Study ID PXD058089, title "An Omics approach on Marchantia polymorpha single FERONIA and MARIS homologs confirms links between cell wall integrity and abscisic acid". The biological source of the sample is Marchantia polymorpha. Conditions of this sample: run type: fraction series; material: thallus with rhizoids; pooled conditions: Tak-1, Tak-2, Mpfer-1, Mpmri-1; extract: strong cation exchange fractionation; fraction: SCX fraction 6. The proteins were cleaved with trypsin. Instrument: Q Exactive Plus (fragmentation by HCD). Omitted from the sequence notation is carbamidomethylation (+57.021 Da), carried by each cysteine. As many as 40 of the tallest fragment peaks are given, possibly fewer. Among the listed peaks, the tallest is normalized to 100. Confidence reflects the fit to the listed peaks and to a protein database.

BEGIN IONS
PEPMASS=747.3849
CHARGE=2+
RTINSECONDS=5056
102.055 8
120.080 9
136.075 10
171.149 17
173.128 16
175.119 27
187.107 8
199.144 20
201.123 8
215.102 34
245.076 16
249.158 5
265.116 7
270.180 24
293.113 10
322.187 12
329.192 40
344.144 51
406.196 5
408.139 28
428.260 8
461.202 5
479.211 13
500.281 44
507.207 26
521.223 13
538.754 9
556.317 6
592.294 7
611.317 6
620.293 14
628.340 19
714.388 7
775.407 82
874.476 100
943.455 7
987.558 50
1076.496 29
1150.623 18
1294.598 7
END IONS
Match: VDEYIVFQPLDR
Chance of being right: 99%
Mods: none
Elemental formula: C69H104N16O21
Calculated monoisotopic mass: 1492.7562 Da
Mass error: -0.6 ppm
Backbone bonds with an ion: 8 of 11
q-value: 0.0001
Measured neutral mass: 1492.755 Da
Stretches of unproven order: V1-D2, P9-D11
Peak labels: imm E 102.055 | imm F 120.080 | imm Y 136.075 | y_1 175.119 | a_2 187.107 | b_2 215.102 | int DE 245.076 | int EY-CO 265.116 | int EY 293.113 | b_3 344.144 | int EYI 406.196 | int DEY 408.139 | a_4 479.211 | y_4 500.281 | b_4 507.207 | int DEYI 521.223 | a_5 592.294 | y_5-NH3 611.317 | b_5 620.293 | y_5 628.340 | y_6 775.407 | y_7 874.476 | y_8 987.558 | y_9 1150.623
Probably co-isolated: SLSELEMFTEEGGDGTQVPGR, 3+, precursor 747.01. Ions: b_2 201.123 | y_3 329.192 | y_4 428.260 | y_5 556.317 | y_7 714.388 | y_10 943.455